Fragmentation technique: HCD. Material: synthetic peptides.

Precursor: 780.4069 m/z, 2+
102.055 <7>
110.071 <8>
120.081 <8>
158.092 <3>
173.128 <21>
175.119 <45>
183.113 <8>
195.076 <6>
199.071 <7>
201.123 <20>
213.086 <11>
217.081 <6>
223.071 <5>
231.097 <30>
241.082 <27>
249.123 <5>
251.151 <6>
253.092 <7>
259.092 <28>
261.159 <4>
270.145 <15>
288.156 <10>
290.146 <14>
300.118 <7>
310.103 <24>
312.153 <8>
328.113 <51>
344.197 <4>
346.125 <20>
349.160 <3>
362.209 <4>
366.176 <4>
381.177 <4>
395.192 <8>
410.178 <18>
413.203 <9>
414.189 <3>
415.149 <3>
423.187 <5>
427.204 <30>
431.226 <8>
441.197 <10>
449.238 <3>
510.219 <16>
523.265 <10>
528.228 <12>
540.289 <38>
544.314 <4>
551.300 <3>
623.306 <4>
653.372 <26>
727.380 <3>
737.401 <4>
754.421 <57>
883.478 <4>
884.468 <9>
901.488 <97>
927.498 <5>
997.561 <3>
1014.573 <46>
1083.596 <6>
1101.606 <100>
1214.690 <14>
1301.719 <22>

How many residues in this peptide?
It contains 13 residues.

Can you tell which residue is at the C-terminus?
R (arginine).

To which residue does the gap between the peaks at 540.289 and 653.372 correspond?
The gap comes to 113.083. The residue that fits is leucine or isoleucine (L/I), residue mass 113.084.

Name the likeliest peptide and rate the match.
EESLSLFTILHDR
Match confidence: 99%

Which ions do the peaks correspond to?
* 102.06 = a1
* 110.07 = imm H
* 120.08 = imm F
* 158.09 = y1-NH3
* 173.13 = int. SL-CO
* 175.12 = y1
* 183.11 = int. SL-H2O
* 199.07 = int. ES-H2O
* 201.12 = int. SL
* 217.08 = int. ES
* 231.10 = a2
* 241.08 = b2-H2O
* 249.12 = int. FT
* 251.15 = int. LH
* 253.09 = int. HD
* 259.09 = b2
* 261.16 = int. LF
* 270.15 = int. SLS-H2O
* 288.16 = int. SLS
* 290.15 = y2
* 328.11 = b3-H2O
* 344.20 = int. LFT-H2O
* 346.13 = b3
* 362.21 = int. LFT
* 366.18 = int. LHD
* 410.18 = y3-NH3
* 427.20 = y3
* 441.20 = b4-H2O
* 449.24 = int. SLFT
* 523.27 = y4-NH3
* 528.23 = b5-H2O
* 540.29 = y4
* 653.37 = y5
* 754.42 = y6
* 883.48 = y7-H2O
* 884.47 = y7-NH3
* 901.49 = y7
* 1014.57 = y8
* 1083.60 = y9-H2O
* 1101.61 = y9
* 1214.69 = y10
* 1301.72 = y11

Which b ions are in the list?
b2 and b3.